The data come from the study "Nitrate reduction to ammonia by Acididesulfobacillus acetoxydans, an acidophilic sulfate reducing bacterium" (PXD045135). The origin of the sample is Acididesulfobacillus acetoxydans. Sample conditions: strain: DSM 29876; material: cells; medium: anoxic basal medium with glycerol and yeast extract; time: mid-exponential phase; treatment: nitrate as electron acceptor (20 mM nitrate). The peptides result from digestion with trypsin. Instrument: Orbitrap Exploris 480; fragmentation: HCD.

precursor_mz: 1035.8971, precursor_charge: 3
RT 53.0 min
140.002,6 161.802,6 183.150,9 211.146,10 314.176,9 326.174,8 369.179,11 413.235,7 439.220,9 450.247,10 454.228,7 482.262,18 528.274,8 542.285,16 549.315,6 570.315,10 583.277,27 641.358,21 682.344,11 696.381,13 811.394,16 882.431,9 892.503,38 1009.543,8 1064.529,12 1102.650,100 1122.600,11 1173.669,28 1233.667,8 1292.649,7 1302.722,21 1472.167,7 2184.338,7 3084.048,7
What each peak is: y4 = 450.247; y5 +V = 549.315; y6 +F = 696.381; y8 +PV = 892.503; y10 +PL = 1102.650; y11 +A = 1173.669; y12 +E = 1302.722; b5 = 570.315; b6 +A = 641.358; b11 = 1122.600; b4-H2O = 439.220; internal-IP-CO = 183.150; internal-IP = 211.146; internal-PLD = 326.174; internal-PGDV = 369.179; internal-PLDQ = 454.228; internal-PGDVI = 482.262; internal-PLDQE = 583.277; internal-PLDQEV = 682.344
Candidate sequences:
1. ELVDLAPGDVIPLDQEVEAPLPVFVGAFR 90%
Theoretical neutral mass: 3104.6434 Da; Precursor mass error: +8.4 ppm; Explained intensity: 73%; Bond coverage: 10 of 28; From protein: Flagellar motor switch protein FliM (DEACI_0263, A0A8S0X166); Residues: 274-302; Organism: Acididesulfobacillus acetoxydans; Residues whose order the peaks leave open: E1-L5, P7-I11, P12-V17, P20-L21, P22-V23, G26-R29